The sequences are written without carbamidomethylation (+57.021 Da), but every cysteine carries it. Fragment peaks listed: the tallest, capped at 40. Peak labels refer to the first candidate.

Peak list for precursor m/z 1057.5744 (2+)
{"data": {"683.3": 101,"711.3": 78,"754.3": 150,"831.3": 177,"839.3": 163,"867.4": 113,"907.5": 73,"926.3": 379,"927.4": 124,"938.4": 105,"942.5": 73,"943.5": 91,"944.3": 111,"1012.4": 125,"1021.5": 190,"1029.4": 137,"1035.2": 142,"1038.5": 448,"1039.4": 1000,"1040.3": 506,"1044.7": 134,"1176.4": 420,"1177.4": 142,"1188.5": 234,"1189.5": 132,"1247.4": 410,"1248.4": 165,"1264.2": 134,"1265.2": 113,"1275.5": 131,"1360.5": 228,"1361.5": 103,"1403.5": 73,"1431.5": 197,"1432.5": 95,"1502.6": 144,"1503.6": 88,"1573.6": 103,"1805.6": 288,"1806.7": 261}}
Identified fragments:
  1039.4 y10
  1040.3 y10 isotope
  1176.4 y11
  1247.4 y12
  926.3 y9
  1805.6 b20
  1806.7 b20 isotope
  1188.5 b13
  1360.5 y13
  1431.5 y14
  1248.4 y12 isotope
  839.3 y8 or a10
  754.3 b9
  1502.6 y15
  1177.4 y11 isotope
  1189.5 b13 isotope
  1275.5 b14
  927.4 y9 isotope
  867.4 b10
  944.3 y19 2+
  938.4 b11
  1361.5 y13 isotope
  1573.6 y16
  683.3 b8
  1432.5 y14 isotope
  1503.6 y15 isotope
  711.3 y6
  1403.5 b16
Ranked matches:
1. GAVEALAAALAHISGATSVDQR[Label:13C(6)], 90%
Formula: C83[13C]6H150N28O31
Mass error: +5.6 ppm
Cleavages seen: 12 of 21
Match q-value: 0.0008
Source protein: Nucleolar RNA helicase 2 (DDX21, Q9NR30)
Location: 606-627
Species: Homo sapiens
Measured neutral mass: 2113.134 Da

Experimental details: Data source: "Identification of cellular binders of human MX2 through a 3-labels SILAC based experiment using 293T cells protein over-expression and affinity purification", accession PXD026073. The sample was obtained from Homo sapiens. Conditions of this sample: strain: 293T; material: cell lysate; extract: streptavidin affinity purification. The protease used was trypsin. Measurements were performed with LTQ Orbitrap Velos as the instrument. Expect fragment mass errors of up to 0.5 m/z.